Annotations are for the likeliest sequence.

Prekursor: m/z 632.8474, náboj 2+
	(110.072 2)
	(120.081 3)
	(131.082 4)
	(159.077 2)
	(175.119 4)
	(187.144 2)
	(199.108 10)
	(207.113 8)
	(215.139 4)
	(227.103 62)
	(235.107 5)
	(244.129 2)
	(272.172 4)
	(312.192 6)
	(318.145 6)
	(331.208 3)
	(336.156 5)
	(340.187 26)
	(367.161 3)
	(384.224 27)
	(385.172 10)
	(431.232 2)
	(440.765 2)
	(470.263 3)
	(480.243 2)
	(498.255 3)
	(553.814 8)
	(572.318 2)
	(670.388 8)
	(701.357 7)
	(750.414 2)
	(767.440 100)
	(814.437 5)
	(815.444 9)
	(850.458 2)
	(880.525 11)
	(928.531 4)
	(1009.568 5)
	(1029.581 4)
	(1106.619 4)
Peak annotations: y1 (175.119) | y3 (331.208) | y6 (670.388) | y7 (767.440) | y7++ (384.224) | y8 (880.525) | y8++ (440.765) | y9 (1009.568) | y10 (1106.619) | y10++ (553.814) | b2 (159.077) | b4 (385.172) | b5 (498.255) | y7-NH3 (750.414) | b4-H2O (367.161) | b5-H2O (480.243) | a2 (131.082) | a5 (470.263) | internal-PE-CO (199.108) | internal-PE (227.103) | internal-PEI (340.187)
Best match: SAPEIPPLEGVR
Confidence: 0.99
Other candidates: n/a
Formula: C56H93N15O18 | Mass error: -1.6 ppm | Measured neutral mass: 1263.680 Da | Order not fixed by the main ion series: S1-A2, P7-E9, G10-V11

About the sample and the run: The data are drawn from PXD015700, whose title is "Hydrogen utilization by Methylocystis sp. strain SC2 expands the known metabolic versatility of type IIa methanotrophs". Taxon: Methylocystis hydrogenophila. Sample conditions: strain: SC2; material: cells. Digestion protease: trypsin. Data were collected on Q Exactive.